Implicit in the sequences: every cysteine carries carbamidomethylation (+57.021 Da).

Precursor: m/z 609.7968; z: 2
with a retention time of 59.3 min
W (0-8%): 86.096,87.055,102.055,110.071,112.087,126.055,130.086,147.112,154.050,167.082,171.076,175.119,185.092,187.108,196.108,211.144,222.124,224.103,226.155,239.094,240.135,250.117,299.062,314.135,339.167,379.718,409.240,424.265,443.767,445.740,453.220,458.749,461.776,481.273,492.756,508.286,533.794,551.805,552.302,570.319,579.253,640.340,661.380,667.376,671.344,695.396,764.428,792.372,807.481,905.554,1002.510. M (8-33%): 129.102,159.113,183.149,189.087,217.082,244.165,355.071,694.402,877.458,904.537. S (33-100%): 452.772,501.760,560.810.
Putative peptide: SEPIGRPAS[Phospho]PK
Reliability: 99%
Formula: C49H84N15O19P | Share of listed intensity explained: 73% | Bonds covered: 6 of 10 | Protein match: Target of rapamycin homolog (let-363, Q95Q95) | Position in protein: 555-565 | Stretches of unproven order: S1-E2, G5-R6, P7-S9
Ion assignments: 86.096 = Imm-L/I, 102.055 = Imm-E, 112.087 = Imm-R-NH3, 129.102 = y(1)-H2O, 130.086 = y(1)-NH3, 147.112 = y(1), 183.149 = internal-PI-CO, 189.087 = a(2), 211.144 = internal-PI, 217.082 = b(2), 226.155 = y(2)-H2O, 244.165 = y(2), 314.135 = b(3), 424.265 = internal-PIGR, 452.772 = y(9)-H3PO4++, 481.273 = y(5)-H3PO4, 492.756 = y(9)-H2O++, 501.760 = y(9)++, 560.810 = p-H3PO4++, 579.253 = y(5), 640.340 = b(6), 694.402 = y(7)-H3PO4, 792.372 = y(7), 807.481 = y(8)-H3PO4, 877.458 = b(9)-H3PO4, 904.537 = y(9)-H3PO4, 1002.510 = y(9)

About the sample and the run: The sample under study is from Caenorhabditis elegans. Experimental condition: material: whole animals, neuronal proteins labelled by TurboID; genotype: pan-neuronal pkc-1(A160E) gain of function; pan-neuronal TurboID; time: young adult; extract: streptavidin-enriched proteins, phosphopeptides. Peptides were generated by digestion with trypsin. Spectra from Q Exactive HF, fragmentation method HCD.